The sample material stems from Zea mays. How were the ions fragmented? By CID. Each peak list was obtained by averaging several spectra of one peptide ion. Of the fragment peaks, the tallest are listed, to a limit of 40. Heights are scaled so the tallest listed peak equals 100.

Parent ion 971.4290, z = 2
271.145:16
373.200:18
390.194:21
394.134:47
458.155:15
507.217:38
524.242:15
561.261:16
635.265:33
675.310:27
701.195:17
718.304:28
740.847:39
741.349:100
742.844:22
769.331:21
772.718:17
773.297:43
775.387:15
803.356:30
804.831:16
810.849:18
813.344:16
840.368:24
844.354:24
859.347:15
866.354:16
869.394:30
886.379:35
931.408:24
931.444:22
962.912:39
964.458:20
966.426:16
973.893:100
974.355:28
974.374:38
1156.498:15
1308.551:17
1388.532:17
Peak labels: y4 = 390.194, y6 +NG = 561.261, y7 +N = 675.310, y8 +Q = 803.356, y9 +Q = 931.408, y14^2 = 718.304, y16^2 +MI = 840.368, b3 +DFM = 394.134, b4 +I = 507.217, b5 +Q = 635.265, y3-H2O = 271.145, p-NH3^2 = 962.912
Top candidate: DFMIQGGDFQQNNGTGGR, probability 90%
Mods: none
Calculated monoisotopic mass: 1940.8435 Da
Intensity explained: 31%
Order taken from the database: D1-F2, G6-F9, N13-G14, T15-R18